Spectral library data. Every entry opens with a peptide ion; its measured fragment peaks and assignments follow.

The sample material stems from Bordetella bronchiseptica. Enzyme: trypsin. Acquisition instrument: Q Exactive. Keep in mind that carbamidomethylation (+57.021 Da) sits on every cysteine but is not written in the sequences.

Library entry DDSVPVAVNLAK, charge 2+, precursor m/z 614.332
300.082 (1.00) <b3-18>
811.501 (0.58) <y8>
231.061 (0.45) <b2>
120.081 (0.40)
318.093 (0.36) <b3>
197.128 (0.22) <internal VP>
268.165 (0.18) <internal PVA>
169.133 (0.17) <internal VP-28>
110.072 (0.17)
203.066 (0.16) <a2>
445.274 (0.15) <y4>
129.102 (0.14) <y1-18>
185.055 (0.13)
136.076 (0.12)
175.119 (0.12)
594.359 (0.12) <internal PVAVNL>
147.112 (0.10) <y1>
282.072 (0.09)
285.155 (0.09) <internal AVN>
367.233 (0.08) <internal VPVA>
481.277 (0.08) <internal PVAVN>
290.097 (0.08) <a3>
187.143 (0.07)
159.113 (0.07)
143.117 (0.07) <internal VA-28>
104.385 (0.06)
371.154 (0.06)
218.149 (0.06) <y2>
339.239 (0.06)
406.255 (0.06) <y8^2>
398.240 (0.06) <internal AVNL>
129.066 (0.06)
101.071 (0.05)
171.113 (0.05) <internal VA>
130.086 (0.05) <y1-17>
102.055 (0.05)
200.139 (0.05) <y2-18>
417.545 (0.05)
228.133 (0.05) <internal NL>
566.370 (0.05)
714.445 (0.05) <y7>
399.150 (0.04) <b4-18>
104.378 (0.04)
173.092 (0.04)
299.171 (0.04) <internal NLA>
637.393 (0.04)
201.122 (0.04) <y2-17>
544.340 (0.04) <y5>
478.267 (0.04)
141.102 (0.04)
217.098 (0.04)
464.249 (0.04)
332.192 (0.04)
104.053 (0.04)
159.091 (0.04)
242.151 (0.03)
715.460 (0.03)
199.070 (0.03)
284.126 (0.03)
616.374 (0.03)
185.165 (0.03)
469.276 (0.03)
226.118 (0.03)
115.087 (0.03)
Confidence: 0.99

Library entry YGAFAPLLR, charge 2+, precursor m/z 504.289
136.076 (1.00) <imm(Y)>
221.092 (0.50) <b2>
120.081 (0.40) <imm(F)>
498.341 (0.29) <y4>
175.119 (0.29) <y1>
716.448 (0.21) <y6>
844.507 (0.20) <y8>
569.377 (0.20) <y5>
787.485 (0.16) <y7>
292.129 (0.16) <b3>
104.375 (0.13)
706.386 (0.13)
191.118 (0.11) <internal AF-28>
219.112 (0.10) <internal AF>
577.347 (0.10)
193.097 (0.09) <a2>
211.144 (0.09) <internal PL>
417.530 (0.09)
104.382 (0.09)
187.071 (0.08)
119.050 (0.08)
141.066 (0.07)
148.076 (0.06)
158.093 (0.06) <y1-17>
243.133 (0.06)
417.480 (0.06)
481.315 (0.06) <y4-17>
136.065 (0.05)
183.149 (0.05) <internal PL-28>
376.200 (0.05)
276.137 (0.05) <internal GAF>
375.546 (0.05)
201.123 (0.05)
393.223 (0.05)
115.087 (0.04)
506.314 (0.04)
443.100 (0.04)
885.720 (0.04)
349.740 (0.04)
486.466 (0.04)
278.228 (0.04)
Confidence: 0.99

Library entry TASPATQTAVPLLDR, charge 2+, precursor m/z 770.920
175.119 (1.00) <y1>
613.367 (0.93) <y5>
110.072 (0.92)
120.081 (0.72)
169.133 (0.65)
884.517 (0.54) <y8>
173.092 (0.50) <b2>
136.076 (0.46)
129.102 (0.46)
169.097 (0.41)
217.137 (0.41)
1012.583 (0.39) <y9>
991.483 (0.38)
828.415 (0.38)
691.356 (0.32)
783.480 (0.32) <y7>
145.097 (0.32) <a2>
1113.628 (0.29) <y10>
101.072 (0.29) <imm(Q)>
245.132 (0.28)
712.433 (0.27) <y6>
185.092 (0.25)
147.112 (0.24)
141.102 (0.23)
1295.629 (0.23)
270.144 (0.22) <internal PAT>
302.152 (0.22)
104.388 (0.21)
115.087 (0.20)
104.053 (0.19)
260.124 (0.19) <b3>
256.129 (0.19) <internal ASP>
199.180 (0.18)
1090.539 (0.18)
201.123 (0.17)
1184.668 (0.17) <y11>
304.165 (0.17)
724.371 (0.16)
604.322 (0.16)
171.112 (0.15)
342.129 (0.15)
238.118 (0.15) <internal ASP-18>
332.089 (0.15)
336.134 (0.15)
205.097 (0.15)
177.102 (0.14)
197.128 (0.14)
1281.712 (0.14) <y12>
795.405 (0.14)
130.086 (0.14)
1050.530 (0.13)
199.108 (0.13)
1294.633 (0.13)
301.126 (0.12)
407.167 (0.12)
252.134 (0.12) <internal PAT-18>
217.064 (0.12)
143.118 (0.11)
421.229 (0.11)
102.055 (0.11)
1086.554 (0.11)
212.103 (0.10)
158.092 (0.10) <y1-17>
104.394 (0.10)
Confidence: 0.99